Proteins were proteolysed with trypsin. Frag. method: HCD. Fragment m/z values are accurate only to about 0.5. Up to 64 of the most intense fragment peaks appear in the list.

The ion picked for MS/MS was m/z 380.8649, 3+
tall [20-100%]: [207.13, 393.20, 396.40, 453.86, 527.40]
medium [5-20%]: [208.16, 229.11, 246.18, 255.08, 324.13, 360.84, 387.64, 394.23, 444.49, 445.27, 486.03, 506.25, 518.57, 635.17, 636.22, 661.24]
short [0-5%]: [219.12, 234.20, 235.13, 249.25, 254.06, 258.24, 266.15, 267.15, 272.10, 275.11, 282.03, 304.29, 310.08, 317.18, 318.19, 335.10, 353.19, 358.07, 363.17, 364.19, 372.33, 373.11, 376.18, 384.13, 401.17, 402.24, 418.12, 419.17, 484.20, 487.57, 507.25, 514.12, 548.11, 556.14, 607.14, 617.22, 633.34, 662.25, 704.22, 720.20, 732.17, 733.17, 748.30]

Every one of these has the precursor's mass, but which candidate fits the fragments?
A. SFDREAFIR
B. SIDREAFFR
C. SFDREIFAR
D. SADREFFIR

Choice C, SFDREIFAR. Compare the matched b and y ions: 10 for A, 4 for B, 12 for C and 3 for D.

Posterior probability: 99%
Fragment ions:
y(2) +AR 246.18
y(3) +F 393.20
y(6)^2 +REI 396.40
y(7)^2 +D 453.86
y(8)^2 +F 527.40
b(2) +SF 235.13
b(5) +DRE 635.17
b(6) +I 748.30
a(2) 207.13
y(4) or b(4) 506.25
y(3) M+1 394.23
b(5) M+1 636.22